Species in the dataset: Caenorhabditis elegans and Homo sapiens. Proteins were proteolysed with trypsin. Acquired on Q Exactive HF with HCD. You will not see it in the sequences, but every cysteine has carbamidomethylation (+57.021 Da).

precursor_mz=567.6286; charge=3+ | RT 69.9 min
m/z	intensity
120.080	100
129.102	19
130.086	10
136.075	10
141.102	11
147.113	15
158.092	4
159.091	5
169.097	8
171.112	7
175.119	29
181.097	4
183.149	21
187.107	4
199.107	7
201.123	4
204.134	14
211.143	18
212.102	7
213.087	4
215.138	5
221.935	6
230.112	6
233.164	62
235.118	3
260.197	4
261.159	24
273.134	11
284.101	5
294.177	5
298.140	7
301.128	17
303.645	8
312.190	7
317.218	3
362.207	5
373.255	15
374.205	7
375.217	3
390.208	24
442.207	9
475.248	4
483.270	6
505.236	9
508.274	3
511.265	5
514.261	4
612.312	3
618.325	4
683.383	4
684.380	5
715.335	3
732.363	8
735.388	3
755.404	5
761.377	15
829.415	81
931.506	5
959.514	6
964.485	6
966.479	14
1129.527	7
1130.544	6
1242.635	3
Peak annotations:
175.119	y1
390.208	y4
505.236	y5
618.325	y6
732.363	y7
829.415	y8
966.479	y9
1129.527	y10
1242.635	y11
261.159	b2
362.207	b3
158.092	y1-NH3
715.335	y7-NH3
233.164	a2
171.112	internal TP-CO
181.097	internal TP-H2O
183.149	internal PI-CO
199.107	internal TP
211.143	internal PI
212.102	internal PN
215.138	internal LT
235.118	internal HP
273.134	internal YH-CO
301.128	internal YH
312.190	internal LTP
374.205	internal PIY
511.265	internal PIYH
120.080	F immonium
136.075	Y immonium
Candidate: FLTPIYHPNIDSAGR
Estimated confidence: confident, 99%
Theoretical neutral mass: 1699.8682 Da | Precursor mass error: -2.5 ppm | Share of listed intensity explained: 68% | Backbone bonds with an ion: 11 of 14 | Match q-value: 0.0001 | From protein: Ubiquitin-conjugating enzyme E2 T (UBE2T, Q9NPD8) | Protein positions: 70-84 | Taxon: Homo sapiens | Observed mass: 1699.864 Da | Order not fixed by the main ion series: F1-L2, S12-G14